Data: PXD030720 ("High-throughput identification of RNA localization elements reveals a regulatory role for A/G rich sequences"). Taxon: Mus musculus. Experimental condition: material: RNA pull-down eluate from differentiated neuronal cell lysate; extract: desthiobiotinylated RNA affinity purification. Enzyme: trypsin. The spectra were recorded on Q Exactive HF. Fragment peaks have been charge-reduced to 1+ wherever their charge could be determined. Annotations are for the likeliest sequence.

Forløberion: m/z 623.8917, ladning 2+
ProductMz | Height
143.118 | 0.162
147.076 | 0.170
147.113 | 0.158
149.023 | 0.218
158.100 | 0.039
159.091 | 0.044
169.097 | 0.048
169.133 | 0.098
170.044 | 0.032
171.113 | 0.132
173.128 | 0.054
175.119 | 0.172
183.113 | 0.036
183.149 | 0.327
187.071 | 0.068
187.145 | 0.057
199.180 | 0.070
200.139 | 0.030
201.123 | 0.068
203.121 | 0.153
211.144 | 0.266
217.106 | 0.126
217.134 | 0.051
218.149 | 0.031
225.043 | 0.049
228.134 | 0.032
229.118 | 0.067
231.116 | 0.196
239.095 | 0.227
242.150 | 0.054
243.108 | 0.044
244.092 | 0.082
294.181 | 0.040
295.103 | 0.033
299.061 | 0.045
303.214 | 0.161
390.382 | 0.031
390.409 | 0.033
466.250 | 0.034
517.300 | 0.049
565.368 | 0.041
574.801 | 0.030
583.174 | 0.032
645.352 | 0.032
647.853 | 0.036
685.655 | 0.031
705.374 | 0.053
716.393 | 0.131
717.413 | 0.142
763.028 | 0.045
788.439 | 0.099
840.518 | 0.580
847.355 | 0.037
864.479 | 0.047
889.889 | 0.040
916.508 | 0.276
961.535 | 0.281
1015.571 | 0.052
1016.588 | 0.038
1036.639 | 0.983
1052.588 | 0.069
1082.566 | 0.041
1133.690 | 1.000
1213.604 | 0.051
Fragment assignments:
- y1, 147.113
- y4, 517.300
- y7, 840.518
- y9, 1036.639
- y10, 1133.690
- b2, 211.144
- a2, 183.149
- internal LQ, 242.150
- internal PPV, 294.181
- internal PLLQL, 565.368
Best hit: LPPVPLLQLEK (confidence 0.95)
PTMs: none
Molecular formula: C60H103N13O15
Precursor error: -0.7 ppm
Intensity explained: 44%
Bond coverage: 5 of 10
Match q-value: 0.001
Protein's organism: Mus musculus
Observed mass: 1245.769 Da
Order taken from the database: P3-V4, P5-L7, Q8-E10